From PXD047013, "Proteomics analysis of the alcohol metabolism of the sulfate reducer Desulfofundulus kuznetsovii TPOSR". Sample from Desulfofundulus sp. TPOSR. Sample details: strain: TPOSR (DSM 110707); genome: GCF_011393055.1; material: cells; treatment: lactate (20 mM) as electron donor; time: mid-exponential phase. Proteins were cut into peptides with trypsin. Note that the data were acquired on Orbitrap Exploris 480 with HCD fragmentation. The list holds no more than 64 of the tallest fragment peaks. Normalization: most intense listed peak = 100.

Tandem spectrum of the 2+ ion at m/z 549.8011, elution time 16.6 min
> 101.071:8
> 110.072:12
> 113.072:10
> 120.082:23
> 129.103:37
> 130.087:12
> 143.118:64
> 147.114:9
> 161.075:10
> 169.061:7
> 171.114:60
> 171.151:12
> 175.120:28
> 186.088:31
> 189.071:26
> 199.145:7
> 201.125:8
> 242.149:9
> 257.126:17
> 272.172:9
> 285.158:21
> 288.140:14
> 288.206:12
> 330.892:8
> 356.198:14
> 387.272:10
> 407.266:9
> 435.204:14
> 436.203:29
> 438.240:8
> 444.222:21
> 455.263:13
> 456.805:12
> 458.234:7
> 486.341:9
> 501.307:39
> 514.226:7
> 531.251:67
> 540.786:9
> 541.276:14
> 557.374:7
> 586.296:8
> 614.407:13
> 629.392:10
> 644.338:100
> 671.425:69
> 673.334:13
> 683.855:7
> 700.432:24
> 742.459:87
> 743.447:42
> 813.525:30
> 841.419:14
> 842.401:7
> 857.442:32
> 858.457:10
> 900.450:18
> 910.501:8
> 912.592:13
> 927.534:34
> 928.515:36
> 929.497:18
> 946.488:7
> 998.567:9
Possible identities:
1) AVANVISPGDR [0.99]
Molecular formula: C46H79N15O16 | Calculated monoisotopic mass: 1097.5829 Da | Explained intensity: 36% | Observed mass: 1097.588 Da | Order not fixed by the main ion series: A1-V2, P8-D10
Fragment ions: 143.12: a2 | 171.11: b2 | 175.12: y1 | 242.15: b3 | 257.13: y5-18^2+ | 285.16: VAN internal | 356.20: b4 | 438.24: b5-17 | 444.22: y4 | 455.26: b5 | 514.23: y5-17 | 531.25: y5 | 540.79: prec-18^2+ | 541.28: prec-17^2+ | 644.34: y6 | 857.44: y8